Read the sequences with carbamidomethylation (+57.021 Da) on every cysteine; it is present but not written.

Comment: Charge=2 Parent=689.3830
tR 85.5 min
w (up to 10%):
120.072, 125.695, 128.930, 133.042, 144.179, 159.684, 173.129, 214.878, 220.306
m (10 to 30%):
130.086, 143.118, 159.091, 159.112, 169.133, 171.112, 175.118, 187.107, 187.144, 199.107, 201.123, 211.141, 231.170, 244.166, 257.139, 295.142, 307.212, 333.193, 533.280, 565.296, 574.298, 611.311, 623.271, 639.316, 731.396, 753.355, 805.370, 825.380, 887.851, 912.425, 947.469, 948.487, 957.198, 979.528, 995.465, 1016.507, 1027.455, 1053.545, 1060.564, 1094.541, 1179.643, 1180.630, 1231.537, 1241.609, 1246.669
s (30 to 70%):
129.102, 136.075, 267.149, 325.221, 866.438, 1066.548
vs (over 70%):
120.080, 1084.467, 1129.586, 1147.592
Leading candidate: KPVPPSPEDLSVI
Probability correct: 70%
Not ruled out: anything else (30%)
Peaks accounted for: 231.170 y2; 1053.545 y10; 325.221 b3; 947.469 b9; 1060.564 b10; 1147.592 b11; 574.298 b11²⁺; 1246.669 b12; 307.212 b3-H2O; 1129.586 b11-H2O; 565.296 b11-H2O²⁺

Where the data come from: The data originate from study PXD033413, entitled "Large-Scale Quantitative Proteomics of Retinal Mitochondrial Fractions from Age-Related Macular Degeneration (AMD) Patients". Sample from Homo sapiens. Sample details: material: retinal pigment epithelium, organelle-enriched fraction; clinical group: no AMD (Minnesota Grading System stage 1). The digesting enzyme was trypsin. Spectra from Orbitrap Fusion Lumos.